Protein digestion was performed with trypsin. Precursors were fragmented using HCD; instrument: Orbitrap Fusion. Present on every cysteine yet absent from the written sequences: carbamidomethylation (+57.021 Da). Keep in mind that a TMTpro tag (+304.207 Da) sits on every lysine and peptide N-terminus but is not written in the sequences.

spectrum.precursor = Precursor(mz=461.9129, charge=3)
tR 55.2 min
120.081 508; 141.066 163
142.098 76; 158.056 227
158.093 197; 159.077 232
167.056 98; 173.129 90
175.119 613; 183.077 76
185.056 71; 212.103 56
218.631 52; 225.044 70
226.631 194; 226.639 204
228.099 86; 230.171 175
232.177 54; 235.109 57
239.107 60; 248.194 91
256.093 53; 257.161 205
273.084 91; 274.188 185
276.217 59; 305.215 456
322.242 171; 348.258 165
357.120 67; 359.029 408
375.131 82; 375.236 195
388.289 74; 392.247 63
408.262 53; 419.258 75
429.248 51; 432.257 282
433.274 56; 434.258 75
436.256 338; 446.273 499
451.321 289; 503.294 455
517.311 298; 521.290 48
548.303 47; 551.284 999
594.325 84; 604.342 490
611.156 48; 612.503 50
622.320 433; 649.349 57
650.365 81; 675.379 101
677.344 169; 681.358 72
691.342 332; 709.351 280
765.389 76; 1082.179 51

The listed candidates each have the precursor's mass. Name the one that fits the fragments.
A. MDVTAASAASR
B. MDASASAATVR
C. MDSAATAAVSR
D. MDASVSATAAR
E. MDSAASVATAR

MDASASAATVR (B). Tally of matched b and y ions: 3 for A, 11 for B, 8 for C, 6 for D and 7 for E.

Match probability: 0.99
Ion assignments: 175.119 is y1; 274.188 is y2; 375.236 is y3; 446.273 is y4; 517.311 is y5; 604.342 is y6; 675.379 is y7; 436.256 is b1; 551.284 is b2; 622.320 is b3; 709.351 is b4; 158.093 is y1-NH3; 257.161 is y2-NH3; 429.248 is y4-NH3; 691.342 is b4-H2O; 408.262 is a1; 594.325 is a3; 681.358 is a4; 141.066 is int AS-H2O; 159.077 is int AS; 305.215 is intact tag